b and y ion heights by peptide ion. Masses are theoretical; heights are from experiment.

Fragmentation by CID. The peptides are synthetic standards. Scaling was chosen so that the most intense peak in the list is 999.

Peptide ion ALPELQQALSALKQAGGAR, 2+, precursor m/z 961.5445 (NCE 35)
360.199 ... 20 <y4>
411.224 ... 10 <b4>
431.236 ... 40 <y5>
524.308 ... 20 <b5>
559.295 ... 90 <y6>
635.865 ... 10 <y13++>
652.366 ... 20 <b6>
687.390 ... 120 <y7>
699.894 ... 20 <y14++>
756.436 ... 120 <y15++>
780.425 ... 50 <b7>
781.949 ... 30 <b15++>
800.474 ... 100 <y8>
851.462 ... 80 <b8>
869.484 ... 999 <y17++>
871.511 ... 120 <y9>
926.026 ... 20 <y18++>
1051.578 ... 30 <b10>
1071.627 ... 140 <y11>
1122.615 ... 30 <b11>
1142.664 ... 140 <y12>
1235.699 ... 30 <b12>
1270.723 ... 110 <y13>
1398.781 ... 70 <y14>
1491.853 ... 20 <b14>
1562.890 ... 20 <b15>

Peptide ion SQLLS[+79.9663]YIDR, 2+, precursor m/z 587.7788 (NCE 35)
175.119 ... 70 <y1>
216.098 ... 809 <b2>
283.650 ... 20 <y4++>
290.146 ... 380 <y2>
329.182 ... 819 <b3>
403.230 ... 200 <y3>
423.691 ... 40 <y6++>
442.266 ... 390 <b4>
480.234 ... 130 <y7++>
544.263 ... 220 <y8++>
566.293 ... 350 <y4>
609.264 ... 20 <b5>
733.292 ... 999 <y5>
772.328 ... 20 <b6>
846.376 ... 599 <y6>
885.412 ... 80 <b7>
959.460 ... 879 <y7>
1000.439 ... 100 <b8>

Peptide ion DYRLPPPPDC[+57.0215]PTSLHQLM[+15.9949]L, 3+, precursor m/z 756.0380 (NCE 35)
279.137 ... 83 <y2>
371.698 ... 146 <b6++>
392.221 ... 21 <y3>
420.224 ... 125 <b7++>
435.199 ... 42 <b3>
468.751 ... 42 <b8++>
520.280 ... 42 <y4>
526.264 ... 83 <b9++>
528.281 ... 229 <y9++>
548.283 ... 229 <b4>
606.279 ... 395 <b10++>
608.297 ... 208 <y10++>
645.336 ... 104 <b5>
654.806 ... 125 <b11++>
657.339 ... 271 <y5>
665.810 ... 83 <y11++>
705.330 ... 250 <b12++>
714.336 ... 62 <y12++>
742.388 ... 125 <b6>
762.863 ... 21 <y13++>
770.423 ... 62 <y6>
805.388 ... 167 <b14++>
811.389 ... 125 <y14++>
839.441 ... 21 <b7>
857.455 ... 83 <y7>
859.916 ... 354 <y15++>
873.917 ... 83 <b15++>
916.458 ... 83 <y16++>
936.494 ... 42 <b8>
937.946 ... 104 <b16++>
958.503 ... 42 <y8>
994.508 ... 999 <y17++>
1051.521 ... 125 <b9>
1055.555 ... 229 <y9>
1068.006 ... 479 <b18++>
1211.551 ... 125 <b10>
1215.586 ... 42 <y10>
1427.666 ... 42 <y12>

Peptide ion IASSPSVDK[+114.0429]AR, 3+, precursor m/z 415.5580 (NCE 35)
175.119 ... 20 <y1>
185.128 ... 140 <b2>
244.651 ... 20 <y3++>
246.156 ... 50 <y2>
272.160 ... 10 <b3>
302.164 ... 60 <y4++>
351.698 ... 40 <y5++>
395.214 ... 20 <y6++>
443.741 ... 370 <y7++>
487.257 ... 50 <y8++>
488.294 ... 60 <y3>
530.773 ... 999 <y9++>
543.277 ... 30 <b6>
566.291 ... 400 <y10++>
603.321 ... 120 <y4>
702.389 ... 10 <y5>
886.474 ... 10 <y7>

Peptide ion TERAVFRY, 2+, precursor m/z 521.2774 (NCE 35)
182.081 ... 136 <y1>
231.098 ... 91 <b2>
387.199 ... 136 <b3>
406.232 ... 999 <y6++>
430.741 ... 818 <b7++>
458.236 ... 136 <b4>
470.754 ... 91 <y7++>
485.251 ... 136 <y3>
557.304 ... 182 <b5>
584.319 ... 136 <y4>
655.356 ... 318 <y5>
704.373 ... 227 <b6>
860.474 ... 91 <b7>

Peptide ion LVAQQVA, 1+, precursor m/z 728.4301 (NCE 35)
317.182 ... 20 <y3>
412.255 ... 60 <b4>
445.241 ... 30 <y4>
516.278 ... 80 <y5>
540.314 ... 280 <b5>
639.382 ... 999 <b6>